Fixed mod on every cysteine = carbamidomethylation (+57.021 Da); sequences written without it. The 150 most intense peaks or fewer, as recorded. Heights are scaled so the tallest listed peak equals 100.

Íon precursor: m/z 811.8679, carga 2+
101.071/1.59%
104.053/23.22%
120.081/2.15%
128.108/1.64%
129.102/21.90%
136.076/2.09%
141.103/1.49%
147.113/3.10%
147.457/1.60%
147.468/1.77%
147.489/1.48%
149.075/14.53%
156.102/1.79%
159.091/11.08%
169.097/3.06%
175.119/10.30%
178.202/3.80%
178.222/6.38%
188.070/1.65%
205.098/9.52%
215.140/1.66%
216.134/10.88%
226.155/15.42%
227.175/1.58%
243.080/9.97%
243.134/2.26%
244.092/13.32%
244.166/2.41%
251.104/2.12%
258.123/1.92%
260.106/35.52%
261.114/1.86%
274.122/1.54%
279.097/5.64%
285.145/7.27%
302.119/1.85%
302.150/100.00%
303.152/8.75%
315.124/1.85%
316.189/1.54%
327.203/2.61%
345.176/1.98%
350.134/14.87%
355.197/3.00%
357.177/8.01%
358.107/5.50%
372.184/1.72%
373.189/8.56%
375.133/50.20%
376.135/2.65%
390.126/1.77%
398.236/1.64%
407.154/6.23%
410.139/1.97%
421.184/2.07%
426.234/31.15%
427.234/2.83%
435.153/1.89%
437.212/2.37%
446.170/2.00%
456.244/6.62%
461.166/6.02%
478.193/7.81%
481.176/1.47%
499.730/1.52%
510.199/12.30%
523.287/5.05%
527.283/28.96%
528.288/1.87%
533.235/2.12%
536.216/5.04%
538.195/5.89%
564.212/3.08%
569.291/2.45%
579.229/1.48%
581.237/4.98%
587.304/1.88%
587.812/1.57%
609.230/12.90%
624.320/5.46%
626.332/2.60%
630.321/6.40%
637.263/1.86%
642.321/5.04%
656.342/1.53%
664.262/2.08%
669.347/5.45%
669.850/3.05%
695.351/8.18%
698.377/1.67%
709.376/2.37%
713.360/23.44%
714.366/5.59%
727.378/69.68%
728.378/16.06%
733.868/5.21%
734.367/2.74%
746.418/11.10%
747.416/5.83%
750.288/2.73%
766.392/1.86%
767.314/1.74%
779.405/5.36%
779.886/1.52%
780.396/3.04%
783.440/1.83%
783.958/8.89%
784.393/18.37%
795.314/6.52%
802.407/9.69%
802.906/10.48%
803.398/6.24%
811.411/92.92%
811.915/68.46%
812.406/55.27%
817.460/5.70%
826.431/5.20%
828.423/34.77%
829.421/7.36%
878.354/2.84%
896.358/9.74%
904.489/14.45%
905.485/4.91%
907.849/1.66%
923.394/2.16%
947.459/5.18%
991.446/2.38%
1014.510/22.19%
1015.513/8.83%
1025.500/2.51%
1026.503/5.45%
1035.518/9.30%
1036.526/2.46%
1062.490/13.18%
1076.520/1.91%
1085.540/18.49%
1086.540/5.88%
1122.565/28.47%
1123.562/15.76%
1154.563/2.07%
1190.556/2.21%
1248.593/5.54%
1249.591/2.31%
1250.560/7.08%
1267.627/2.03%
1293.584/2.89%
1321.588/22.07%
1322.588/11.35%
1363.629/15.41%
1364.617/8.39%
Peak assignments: 205.10 is y1; 302.15 is y2; 373.19 is y3; 630.32 is y5; 727.38 is y6; 828.42 is y7; 1014.51 is y8; 1085.54 is y9; 1248.59 is y10; 1363.63 is y11; 260.11 is b2; 375.13 is b3; 538.20 is b4; 609.23 is b5; 795.31 is b6; 896.36 is b7; 1250.56 is b10; 1321.59 is b11; 709.38 is y6-H2O; 243.08 is b2-NH3; 358.11 is b3-NH3; 878.35 is b7-H2O; 510.20 is a4; 581.24 is a5; 767.31 is a6; 1293.58 is a11; 141.10 is int. AP-CO; 169.10 is int. AP; 226.16 is int. PK; 244.09 is int. QD; 251.10 is int. DY-CO; 258.12 is int. AW; 279.10 is int. DY; 327.20 is int. TPK; 350.13 is int. DYA; 355.20 is int. PKE; 407.15 is int. QDY; 421.18 is int. YAW; 426.23 is int. PKEA; 456.24 is int. TPKE; 478.19 is int. QDYA; 523.29 is int. PKEAP; 536.22 is int. DYAW; 101.07 is imm(Q); 104.05 is imm(M); 136.08 is imm(Y); 159.09 is imm(W); 261.11 is b2 13C; 303.15 is y2 13C; 376.14 is b3 13C; 427.23 is int. PKEA 13C; 728.38 is y6 13C; 829.42 is y7 13C; 1015.51 is y8 13C; 1086.54 is y9 13C; 1249.59 is y10 13C; 1322.59 is b11 13C; 1364.62 is y11 13C
Matches:
#1 MQDYAWTPKEAPW (99%)
Mods: none
Precursor error: -1.4 ppm
Intensity explained: 51%
Bonds covered: 10 of 12
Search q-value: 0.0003
Residues whose order the peaks leave open: M1-Q2, K9-E10

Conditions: The sample: run type: standard; material: synthetic tryptic peptide pool. Fragmentation by HCD; spectra measured on Orbitrap Fusion ETD. No biological sample was used; the peptides were synthesised.